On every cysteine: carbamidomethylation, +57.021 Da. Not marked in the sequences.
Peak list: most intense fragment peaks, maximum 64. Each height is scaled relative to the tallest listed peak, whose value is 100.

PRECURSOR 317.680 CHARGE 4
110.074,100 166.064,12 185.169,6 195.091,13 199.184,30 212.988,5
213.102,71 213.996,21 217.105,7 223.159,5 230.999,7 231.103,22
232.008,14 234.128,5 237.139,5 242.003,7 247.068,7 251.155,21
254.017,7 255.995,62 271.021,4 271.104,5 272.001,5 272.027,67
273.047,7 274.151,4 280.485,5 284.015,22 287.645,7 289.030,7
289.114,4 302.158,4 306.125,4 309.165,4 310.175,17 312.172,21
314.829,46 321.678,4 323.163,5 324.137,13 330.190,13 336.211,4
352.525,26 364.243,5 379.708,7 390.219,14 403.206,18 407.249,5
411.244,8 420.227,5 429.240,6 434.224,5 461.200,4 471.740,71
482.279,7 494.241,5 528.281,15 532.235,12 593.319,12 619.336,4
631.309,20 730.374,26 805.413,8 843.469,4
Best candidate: VILHGEHAVVHG (0.99)
Calculated monoisotopic mass: 1266.6833 Da; Source protein: Mevalonate kinase (MVK, Q03426); Protein positions: 14-25; Protein's organism: Homo sapiens; Order taken from the database: G5-E6, H11-G12
Fragment ions:
110.074: imm H
471.740: y9^2
213.102: y2
314.829: y9^3
352.525: y10^3
730.374: y7-18
312.172: y3
251.155: LH internal
403.206: y8^2
310.175: y6^2
528.281: y10^2
390.219: y11^3
324.137: HGE internal
195.091: y2-18
805.413: y8
411.244: y4
482.279: y5
185.169: a2
429.240: b8^2
407.249: HAVV internal
364.243: ILH internal
223.159: LH-28 internal
237.139: VH internal
306.125: HGE-18 internal
336.211: VVH internal
461.200: HGEH internal
619.336: y6

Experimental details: Organism(s): Homo sapiens. Fragmentation type: HCD.